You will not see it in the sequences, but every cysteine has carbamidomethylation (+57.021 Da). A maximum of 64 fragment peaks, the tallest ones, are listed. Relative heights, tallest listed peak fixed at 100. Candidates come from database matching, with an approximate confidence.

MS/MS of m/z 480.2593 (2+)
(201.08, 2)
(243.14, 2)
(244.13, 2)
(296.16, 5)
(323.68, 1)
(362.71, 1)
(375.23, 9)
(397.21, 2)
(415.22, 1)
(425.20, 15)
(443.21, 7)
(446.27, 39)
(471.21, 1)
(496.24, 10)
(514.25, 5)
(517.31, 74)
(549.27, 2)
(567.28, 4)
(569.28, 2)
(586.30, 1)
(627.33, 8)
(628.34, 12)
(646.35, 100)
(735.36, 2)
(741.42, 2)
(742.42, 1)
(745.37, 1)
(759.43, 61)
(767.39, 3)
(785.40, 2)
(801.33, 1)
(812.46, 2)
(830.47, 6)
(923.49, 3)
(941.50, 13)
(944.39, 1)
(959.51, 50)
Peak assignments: {"296.16": "b3-H2O", "323.68": "y5++", "375.23": "y2", "415.22": "a4", "425.20": "b4-H2O", "443.21": "b4", "446.27": "y3", "496.24": "b5-H2O", "514.25": "b5", "517.31": "y4", "567.28": "b6-H2O", "628.34": "y5-H2O", "646.35": "y5", "741.42": "y6-H2O", "759.43": "y6", "767.39": "b7-H2O", "785.40": "b7", "812.46": "y7-H2O", "830.47": "y7", "959.51": "prec"}
Candidate sequences: {"EALEAAK[+72.0211]R": "likely"}
Neutral mass: 958.504 Da

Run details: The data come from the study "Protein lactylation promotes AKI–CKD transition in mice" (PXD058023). This one is from Mus musculus. Proteolysis was carried out with trypsin. The spectra were recorded on timsTOF Pro. Fragment m/z values are singly charged equivalents where a charge could be assigned, and as recorded otherwise.